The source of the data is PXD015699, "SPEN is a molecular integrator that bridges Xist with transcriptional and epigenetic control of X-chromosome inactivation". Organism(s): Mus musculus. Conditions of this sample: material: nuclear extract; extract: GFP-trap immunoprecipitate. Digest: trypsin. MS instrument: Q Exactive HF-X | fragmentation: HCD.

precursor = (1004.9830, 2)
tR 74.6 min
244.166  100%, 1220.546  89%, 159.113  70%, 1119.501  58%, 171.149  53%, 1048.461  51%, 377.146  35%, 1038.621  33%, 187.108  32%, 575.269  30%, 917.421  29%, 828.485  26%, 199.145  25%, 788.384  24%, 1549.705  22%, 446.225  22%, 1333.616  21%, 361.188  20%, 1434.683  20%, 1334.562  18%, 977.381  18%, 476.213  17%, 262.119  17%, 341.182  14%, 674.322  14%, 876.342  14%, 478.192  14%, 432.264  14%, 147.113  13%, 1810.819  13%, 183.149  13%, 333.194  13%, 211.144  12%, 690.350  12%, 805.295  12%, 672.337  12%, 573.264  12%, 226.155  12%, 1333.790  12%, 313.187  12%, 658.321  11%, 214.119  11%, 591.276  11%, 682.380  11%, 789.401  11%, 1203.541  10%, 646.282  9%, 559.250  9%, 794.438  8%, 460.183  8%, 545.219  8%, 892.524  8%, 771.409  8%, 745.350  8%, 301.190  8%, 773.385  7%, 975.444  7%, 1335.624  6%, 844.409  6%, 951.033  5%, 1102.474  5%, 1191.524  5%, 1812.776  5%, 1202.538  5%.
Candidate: VVGGFDTLTAMENVESDPK
Estimated confidence: 99%
PTMs: none
Molecular formula: C86H137N21O32S
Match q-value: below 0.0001
Protein's organism: Mus musculus
Precursor neutral mass: 2007.951 Da
Order not shown by the fragments: D6-L8, S16-D17
Ion assignments: 147.113: y1 | 171.149: a2 | 199.145: b2 | 214.119: NV internal | 226.155: y2-H2O | 244.166: y2 | 262.119: GGF internal | 313.187: b4 | 341.182: y3-H2O | 361.188: VGGF internal | 377.146: GGFD internal | 446.225: y4 | 575.269: y5 | 658.321: b7-H2O | 771.409: b8-H2O | 788.384: y7 | 917.421: y8 | 1048.461: y9 | 1102.474: y10-NH3 | 1119.501: y10 | 1202.538: y11-H2O | 1220.546: y11 | 1335.624: b13 | 1434.683: b14 | 1549.705: y14 | 1810.819: y17